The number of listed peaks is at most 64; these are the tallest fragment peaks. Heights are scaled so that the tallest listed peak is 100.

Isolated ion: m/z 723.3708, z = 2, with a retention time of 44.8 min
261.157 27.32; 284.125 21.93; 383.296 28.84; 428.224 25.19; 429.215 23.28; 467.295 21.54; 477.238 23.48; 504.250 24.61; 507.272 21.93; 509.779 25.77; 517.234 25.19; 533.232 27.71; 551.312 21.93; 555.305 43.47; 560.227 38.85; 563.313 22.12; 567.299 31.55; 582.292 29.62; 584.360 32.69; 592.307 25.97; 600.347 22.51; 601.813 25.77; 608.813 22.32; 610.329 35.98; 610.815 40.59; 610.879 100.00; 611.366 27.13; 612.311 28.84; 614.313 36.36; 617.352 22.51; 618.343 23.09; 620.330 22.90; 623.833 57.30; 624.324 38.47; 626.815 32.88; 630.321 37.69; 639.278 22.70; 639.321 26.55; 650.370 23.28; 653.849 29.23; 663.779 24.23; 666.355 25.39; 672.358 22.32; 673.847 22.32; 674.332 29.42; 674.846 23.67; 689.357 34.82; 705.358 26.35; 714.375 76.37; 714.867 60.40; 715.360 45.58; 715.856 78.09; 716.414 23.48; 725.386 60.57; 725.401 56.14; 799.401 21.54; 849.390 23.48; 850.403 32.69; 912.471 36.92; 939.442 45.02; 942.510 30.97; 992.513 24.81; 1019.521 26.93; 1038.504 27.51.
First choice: KFEELYEVFNK, 0.99
Mods: none; Molecular formula: C69H100N14O20; Monoisotopic mass: 1444.7238 Da; Mass error: +2.2 ppm; Explained intensity: 17%; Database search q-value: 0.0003; Precursor neutral mass: 1444.727 Da; Stretches of unproven order: K1-E4, Y6-E7, N10-K11
Peak labels: y2 (261.157), b4-NH3 (517.234), b5-NH3 (630.321), precursor-H2O(2+) (714.375), precursor-NH3(2+) (714.867), y6 (799.401), y7 (912.471), b7 (939.442), b8 (1038.504)

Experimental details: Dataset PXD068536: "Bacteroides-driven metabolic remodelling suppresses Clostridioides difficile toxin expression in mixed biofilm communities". Taxon: Phocaeicola dorei CL02T00C15. Conditions of this sample: strain: CL02T00C15; medium: SAB+ broth. enzyme=trypsin. MS instrument: timsTOF Pro.